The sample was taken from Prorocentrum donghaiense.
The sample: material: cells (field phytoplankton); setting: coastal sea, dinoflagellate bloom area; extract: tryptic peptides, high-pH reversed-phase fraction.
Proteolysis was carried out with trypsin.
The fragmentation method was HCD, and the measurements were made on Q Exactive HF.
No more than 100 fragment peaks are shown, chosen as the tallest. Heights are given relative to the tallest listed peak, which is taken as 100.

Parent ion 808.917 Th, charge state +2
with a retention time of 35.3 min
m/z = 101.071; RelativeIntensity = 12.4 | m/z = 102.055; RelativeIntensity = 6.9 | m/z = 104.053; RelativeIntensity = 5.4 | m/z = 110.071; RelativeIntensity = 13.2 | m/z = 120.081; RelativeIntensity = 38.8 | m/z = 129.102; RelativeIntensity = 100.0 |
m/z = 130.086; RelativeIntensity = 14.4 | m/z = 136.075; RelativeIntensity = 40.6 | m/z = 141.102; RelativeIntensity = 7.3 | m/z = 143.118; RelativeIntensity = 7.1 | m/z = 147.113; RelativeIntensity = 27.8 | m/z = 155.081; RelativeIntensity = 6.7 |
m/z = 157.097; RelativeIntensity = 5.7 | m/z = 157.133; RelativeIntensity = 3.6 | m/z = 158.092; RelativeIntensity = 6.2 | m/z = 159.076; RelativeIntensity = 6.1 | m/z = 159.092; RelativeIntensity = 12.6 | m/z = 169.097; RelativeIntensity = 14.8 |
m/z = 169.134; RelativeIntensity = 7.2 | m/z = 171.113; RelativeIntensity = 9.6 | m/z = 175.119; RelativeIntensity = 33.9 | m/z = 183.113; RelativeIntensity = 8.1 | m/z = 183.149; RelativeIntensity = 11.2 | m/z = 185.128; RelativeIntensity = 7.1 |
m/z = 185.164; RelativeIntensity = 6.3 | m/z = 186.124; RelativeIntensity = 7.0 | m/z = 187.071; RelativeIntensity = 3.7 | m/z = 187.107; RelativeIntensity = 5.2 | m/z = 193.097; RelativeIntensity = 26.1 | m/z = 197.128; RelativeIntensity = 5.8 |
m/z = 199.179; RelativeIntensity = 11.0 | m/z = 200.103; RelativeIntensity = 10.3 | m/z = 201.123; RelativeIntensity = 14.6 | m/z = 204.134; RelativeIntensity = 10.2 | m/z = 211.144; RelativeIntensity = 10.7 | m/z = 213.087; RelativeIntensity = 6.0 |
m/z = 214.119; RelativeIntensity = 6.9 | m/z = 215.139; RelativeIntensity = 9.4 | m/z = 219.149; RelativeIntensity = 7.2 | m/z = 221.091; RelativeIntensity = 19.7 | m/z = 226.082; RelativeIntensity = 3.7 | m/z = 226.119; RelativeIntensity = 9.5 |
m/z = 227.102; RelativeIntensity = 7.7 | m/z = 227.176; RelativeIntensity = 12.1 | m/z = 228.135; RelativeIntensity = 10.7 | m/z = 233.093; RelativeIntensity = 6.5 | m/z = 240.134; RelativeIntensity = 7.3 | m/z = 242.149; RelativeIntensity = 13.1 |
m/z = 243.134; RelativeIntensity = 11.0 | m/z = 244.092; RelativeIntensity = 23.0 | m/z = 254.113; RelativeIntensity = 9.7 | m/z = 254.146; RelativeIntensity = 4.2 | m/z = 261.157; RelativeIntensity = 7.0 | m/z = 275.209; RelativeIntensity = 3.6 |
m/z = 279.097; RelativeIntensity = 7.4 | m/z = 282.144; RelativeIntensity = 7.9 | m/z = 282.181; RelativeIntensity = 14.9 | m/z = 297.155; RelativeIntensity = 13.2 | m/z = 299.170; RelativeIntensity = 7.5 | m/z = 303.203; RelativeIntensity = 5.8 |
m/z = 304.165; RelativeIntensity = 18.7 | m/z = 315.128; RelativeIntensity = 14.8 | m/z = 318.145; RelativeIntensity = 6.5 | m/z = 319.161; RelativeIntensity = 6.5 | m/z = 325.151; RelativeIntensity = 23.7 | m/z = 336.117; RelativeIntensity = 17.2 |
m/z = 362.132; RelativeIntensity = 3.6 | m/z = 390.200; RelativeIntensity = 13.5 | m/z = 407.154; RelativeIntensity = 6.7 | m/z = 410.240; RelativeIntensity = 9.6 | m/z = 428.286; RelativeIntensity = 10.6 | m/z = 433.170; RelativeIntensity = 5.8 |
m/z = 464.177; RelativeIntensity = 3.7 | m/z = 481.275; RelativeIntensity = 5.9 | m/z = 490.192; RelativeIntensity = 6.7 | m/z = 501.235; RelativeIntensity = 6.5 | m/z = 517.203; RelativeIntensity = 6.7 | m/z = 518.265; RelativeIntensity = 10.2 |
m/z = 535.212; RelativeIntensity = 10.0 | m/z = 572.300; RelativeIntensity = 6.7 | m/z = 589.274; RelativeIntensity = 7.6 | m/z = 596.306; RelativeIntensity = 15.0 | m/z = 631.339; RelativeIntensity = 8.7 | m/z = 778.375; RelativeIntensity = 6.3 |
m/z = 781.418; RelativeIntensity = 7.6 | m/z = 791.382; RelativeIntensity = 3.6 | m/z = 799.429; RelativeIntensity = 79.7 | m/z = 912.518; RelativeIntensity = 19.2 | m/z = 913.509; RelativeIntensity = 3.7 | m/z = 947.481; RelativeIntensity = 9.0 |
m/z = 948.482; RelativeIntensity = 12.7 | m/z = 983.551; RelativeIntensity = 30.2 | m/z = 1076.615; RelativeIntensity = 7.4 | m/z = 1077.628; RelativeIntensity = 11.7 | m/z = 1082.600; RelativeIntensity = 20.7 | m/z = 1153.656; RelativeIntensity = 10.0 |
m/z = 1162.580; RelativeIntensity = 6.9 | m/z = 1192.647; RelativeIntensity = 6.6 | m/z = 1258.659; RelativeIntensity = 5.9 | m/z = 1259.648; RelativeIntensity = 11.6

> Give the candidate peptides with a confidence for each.
GYDQAVALPALQADGK, 99%

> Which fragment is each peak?
147.113 = y1 +K; 204.134 = y2 +G; 319.161 = y3 +D; 390.200 = y4 +A; 631.339 = y6 +LQ; 799.429 = y8 +PA; 912.518 = y9 +L; 983.551 = y10 +A; 1153.656 = y12 +AV; 221.091 = b2 +GY; 336.117 = b3 +D; 464.177 = b4 +Q; 535.212 = b5 +A; 129.102 = y1-H2O; 130.086 = y1-NH3; 186.124 = y2-H2O; 187.107 = y2-NH3; 501.235 = y5-NH3; 781.418 = y8-H2O; 517.203 = b5-H2O; 193.097 = a2; 242.149 = internal-AVA; 244.092 = internal-ADG; 282.181 = internal-ALP; 299.170 = internal-QAV; 315.128 = internal-DQA; 407.154 = internal-YDQ; 410.240 = internal-PALQ; 481.275 = internal-PALQA; 596.306 = internal-PALQAD; 101.071 = Q immonium; 136.075 = Y immonium

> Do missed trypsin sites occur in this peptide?
No site was missed.

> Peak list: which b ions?
b2, b3, b4 and b5.

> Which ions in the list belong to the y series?
y1, y2, y3, y4, y6, y8, y9, y10 and y12.